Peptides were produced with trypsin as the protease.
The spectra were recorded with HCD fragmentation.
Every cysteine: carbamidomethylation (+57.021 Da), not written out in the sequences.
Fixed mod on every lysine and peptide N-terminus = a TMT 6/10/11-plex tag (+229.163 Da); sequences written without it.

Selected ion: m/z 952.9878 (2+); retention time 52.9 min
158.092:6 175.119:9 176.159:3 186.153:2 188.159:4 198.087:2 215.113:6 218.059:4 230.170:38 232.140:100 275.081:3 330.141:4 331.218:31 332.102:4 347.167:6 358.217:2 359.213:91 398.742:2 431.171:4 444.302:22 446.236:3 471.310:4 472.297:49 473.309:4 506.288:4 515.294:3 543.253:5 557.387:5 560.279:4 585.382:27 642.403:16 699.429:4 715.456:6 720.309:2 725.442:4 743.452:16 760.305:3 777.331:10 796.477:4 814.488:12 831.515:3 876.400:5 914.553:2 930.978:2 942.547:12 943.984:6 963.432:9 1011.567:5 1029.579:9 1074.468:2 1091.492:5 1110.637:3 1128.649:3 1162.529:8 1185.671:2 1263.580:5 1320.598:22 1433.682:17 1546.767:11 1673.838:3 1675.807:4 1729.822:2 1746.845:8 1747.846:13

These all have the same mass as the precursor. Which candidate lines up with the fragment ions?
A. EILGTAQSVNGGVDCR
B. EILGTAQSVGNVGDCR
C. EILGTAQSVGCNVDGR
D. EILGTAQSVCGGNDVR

C fits best. Ion matches (b and y): 19 for A, 21 for B, 26 for C and 20 for D.

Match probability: 99%
Peak assignments: 158.09: y1-17, 175.12: y1, 215.11: y2-17, 218.06: int(GC), 230.17: cleaved tag, 232.14: y2, 275.08: int(CN), 330.14: y3-17, 331.22: a1, 332.10: int(GCN), 347.17: y3, 359.21: b1, 431.17: int(VGCN), 444.30: a2, 446.24: y4, 472.30: b2, 543.25: y5-17, 557.39: a3, 560.28: y5, 585.38: b3, 642.40: b4, 715.46: a5, 720.31: y6, 725.44: b5-18, 743.45: b5, 760.31: y7-17, 777.33: y7, 796.48: b6-18, 814.49: b6, 876.40: y8, 914.55: a7, 942.55: b7, 943.98: prec-18^2, 963.43: y9, 1011.57: b8-18, 1029.58: b8, 1074.47: y10-17, 1091.49: y10, 1110.64: b9-18, 1128.65: b9, 1162.53: y11, 1185.67: b10, 1263.58: y12, 1320.60: y13, 1433.68: y14, 1546.77: y15, 1673.84: b14